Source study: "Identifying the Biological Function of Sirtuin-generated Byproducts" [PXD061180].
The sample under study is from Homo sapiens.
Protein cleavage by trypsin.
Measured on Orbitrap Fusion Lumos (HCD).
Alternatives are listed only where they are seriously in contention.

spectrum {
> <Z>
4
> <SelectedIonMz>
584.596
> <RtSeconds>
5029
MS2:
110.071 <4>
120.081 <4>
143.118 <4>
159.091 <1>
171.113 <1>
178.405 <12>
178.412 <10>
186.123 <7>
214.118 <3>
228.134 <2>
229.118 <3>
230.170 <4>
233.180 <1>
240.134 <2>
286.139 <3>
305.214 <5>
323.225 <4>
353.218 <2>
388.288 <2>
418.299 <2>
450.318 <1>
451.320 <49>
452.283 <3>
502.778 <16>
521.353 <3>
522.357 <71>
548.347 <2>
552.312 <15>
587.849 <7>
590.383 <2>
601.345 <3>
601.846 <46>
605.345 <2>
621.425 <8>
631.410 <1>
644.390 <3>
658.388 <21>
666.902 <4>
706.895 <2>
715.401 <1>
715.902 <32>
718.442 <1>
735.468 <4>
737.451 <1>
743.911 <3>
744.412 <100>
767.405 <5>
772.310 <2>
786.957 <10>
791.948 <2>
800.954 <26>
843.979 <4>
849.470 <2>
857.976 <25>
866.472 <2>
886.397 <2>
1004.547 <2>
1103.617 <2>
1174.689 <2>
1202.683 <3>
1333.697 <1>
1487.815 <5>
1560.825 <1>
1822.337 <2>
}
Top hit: [TMTpro]-SRPPFDVVIDGLNVAK[TMTpro]
Match confidence: 0.99
Theoretical neutral mass: 2334.3557 Da
Neutral mass: 2334.355 Da
Fragment ions: {"immonium F": 120.081, "int(GL-28)": 143.118, "int(GL)": 171.113, "int(NV-28)": 186.123, "int(NV)": 214.118, "int(LN)": 228.134, "int(ID)": 229.118, "int(IDG)": 286.139, "cleaved tag": 305.214, "y1": 451.320, "b6^2": 502.778, "y2": 522.357, "b2": 548.347, "b7^2": 552.312, "b8^2": 601.846, "y3": 621.425, "b9^2": 658.388, "b10-18^2": 706.895, "b10^2": 715.902, "y4-17": 718.442, "y4": 735.468, "b11^2": 744.412, "b12-18^2": 791.948, "b12^2": 800.954, "b13-17^2": 849.470, "b13^2": 857.976, "b6": 1004.547, "b7": 1103.617, "a8": 1174.689, "b8": 1202.683, "b11": 1487.815}